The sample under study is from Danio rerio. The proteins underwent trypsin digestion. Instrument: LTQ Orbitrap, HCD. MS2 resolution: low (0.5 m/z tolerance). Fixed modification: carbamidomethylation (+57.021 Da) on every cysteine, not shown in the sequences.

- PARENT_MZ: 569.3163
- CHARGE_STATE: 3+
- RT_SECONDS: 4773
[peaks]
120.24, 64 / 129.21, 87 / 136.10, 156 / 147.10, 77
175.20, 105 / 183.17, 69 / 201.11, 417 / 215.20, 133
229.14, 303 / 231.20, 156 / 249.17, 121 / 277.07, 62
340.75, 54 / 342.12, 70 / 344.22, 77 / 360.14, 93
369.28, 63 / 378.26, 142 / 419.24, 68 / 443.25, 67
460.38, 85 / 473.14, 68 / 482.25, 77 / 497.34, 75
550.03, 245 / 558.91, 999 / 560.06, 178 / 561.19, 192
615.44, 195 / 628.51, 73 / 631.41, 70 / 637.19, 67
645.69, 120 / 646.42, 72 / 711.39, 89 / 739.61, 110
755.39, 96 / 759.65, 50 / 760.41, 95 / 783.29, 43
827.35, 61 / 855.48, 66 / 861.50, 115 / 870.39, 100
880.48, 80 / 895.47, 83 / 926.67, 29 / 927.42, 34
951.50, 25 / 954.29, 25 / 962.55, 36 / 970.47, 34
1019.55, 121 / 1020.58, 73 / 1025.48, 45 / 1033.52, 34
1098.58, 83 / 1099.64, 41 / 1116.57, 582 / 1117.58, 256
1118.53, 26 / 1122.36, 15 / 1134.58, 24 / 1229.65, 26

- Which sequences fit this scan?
  VEFTLPGTTEVISGKK (confidence 99%)

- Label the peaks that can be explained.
  y11^2+ 558.91; y11 1116.57; a2 201.11; b2 229.14; y11 isotope 1117.58; y11-18^2+ 550.03; y12^2+ 615.44; y10 1019.55; y8 861.50; y14^2+ 739.61; y7 760.41; y11-18 1098.58; y1 147.10; y9^2+ 482.25; y10 isotope 1020.58; y6 631.41; y4 419.24; y11-18 isotope 1099.64; y9 962.55; y12 1229.65